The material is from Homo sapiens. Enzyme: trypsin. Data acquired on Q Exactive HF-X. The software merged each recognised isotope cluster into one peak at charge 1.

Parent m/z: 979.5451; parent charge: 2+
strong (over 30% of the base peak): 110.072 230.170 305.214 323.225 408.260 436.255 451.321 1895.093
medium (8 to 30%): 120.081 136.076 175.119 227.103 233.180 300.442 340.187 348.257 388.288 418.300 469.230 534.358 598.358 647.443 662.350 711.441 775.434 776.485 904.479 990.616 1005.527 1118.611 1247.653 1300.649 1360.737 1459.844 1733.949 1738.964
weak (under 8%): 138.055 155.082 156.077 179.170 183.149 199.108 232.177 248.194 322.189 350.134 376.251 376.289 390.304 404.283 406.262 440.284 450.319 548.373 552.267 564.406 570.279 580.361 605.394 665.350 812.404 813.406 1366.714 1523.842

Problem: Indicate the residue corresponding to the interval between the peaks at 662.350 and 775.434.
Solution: Gap 113.084: leucine or isoleucine (L/I), residue mass 113.084.

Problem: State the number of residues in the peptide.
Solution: 11 residues in total.

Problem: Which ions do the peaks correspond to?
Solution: [(451.321, "y1"), (598.358, "y2"), (711.441, "y3"), (436.255, "b1"), (662.350, "b3"), (775.434, "b4"), (904.479, "b5"), (1005.527, "b6"), (1118.611, "b7"), (1247.653, "b8"), (1360.737, "b9"), (534.358, "y2-CH4SO"), (647.443, "y3-CH4SO"), (776.485, "y4-CH4SO"), (990.616, "y6-CH4SO"), (408.260, "a1"), (340.187, "internal-PEL"), (469.230, "internal-PELE"), (570.279, "internal-PELET"), (305.214, "intact tag")]

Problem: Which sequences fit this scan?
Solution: [TMTpro]-MPELETLEIM[Oxidation]K[TMTpro] (confidence 0.99)

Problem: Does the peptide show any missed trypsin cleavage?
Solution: No missed cleavages.